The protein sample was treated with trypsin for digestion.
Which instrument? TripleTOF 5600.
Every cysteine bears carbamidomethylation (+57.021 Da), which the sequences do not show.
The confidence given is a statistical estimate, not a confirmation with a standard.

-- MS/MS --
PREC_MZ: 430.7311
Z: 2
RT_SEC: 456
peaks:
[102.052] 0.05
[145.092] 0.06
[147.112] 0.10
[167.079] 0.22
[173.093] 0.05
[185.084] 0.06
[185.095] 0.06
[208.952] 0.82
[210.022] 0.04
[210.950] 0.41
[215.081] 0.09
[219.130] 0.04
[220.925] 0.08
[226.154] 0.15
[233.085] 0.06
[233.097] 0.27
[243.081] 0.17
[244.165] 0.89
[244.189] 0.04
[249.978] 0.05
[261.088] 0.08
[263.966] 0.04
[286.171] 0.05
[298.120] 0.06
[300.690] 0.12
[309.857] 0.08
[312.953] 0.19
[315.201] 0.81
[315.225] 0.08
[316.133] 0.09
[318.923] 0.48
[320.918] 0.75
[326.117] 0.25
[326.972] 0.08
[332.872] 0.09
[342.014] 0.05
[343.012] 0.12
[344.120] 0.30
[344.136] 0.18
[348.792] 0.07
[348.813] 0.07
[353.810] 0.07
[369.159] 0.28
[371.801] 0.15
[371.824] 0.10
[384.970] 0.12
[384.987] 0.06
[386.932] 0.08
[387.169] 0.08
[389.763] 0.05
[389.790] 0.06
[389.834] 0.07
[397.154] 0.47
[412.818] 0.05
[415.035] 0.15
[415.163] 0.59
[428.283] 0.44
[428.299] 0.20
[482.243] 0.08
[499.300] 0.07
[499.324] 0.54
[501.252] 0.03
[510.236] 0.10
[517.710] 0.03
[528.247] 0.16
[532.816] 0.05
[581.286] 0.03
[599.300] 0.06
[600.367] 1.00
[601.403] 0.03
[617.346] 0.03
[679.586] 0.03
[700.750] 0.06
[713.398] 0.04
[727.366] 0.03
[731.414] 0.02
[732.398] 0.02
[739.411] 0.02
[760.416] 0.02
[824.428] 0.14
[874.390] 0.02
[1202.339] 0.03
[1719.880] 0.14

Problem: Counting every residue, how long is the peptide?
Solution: 8 amino acid residues.

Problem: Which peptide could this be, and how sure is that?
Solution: EMTALAPK
Certainty: almost certain

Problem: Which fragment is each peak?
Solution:
147.11: y1
226.15: y2-H2O
233.10: a2
243.08: b2-H2O
244.17: y2
261.09: b2
300.69: y6(2+)
315.20: y3
344.12: b3-H2O
415.16: b4-H2O
428.28: y4
499.32: y5
528.25: b5-H2O
600.37: y6
713.40: y7-H2O
731.41: y7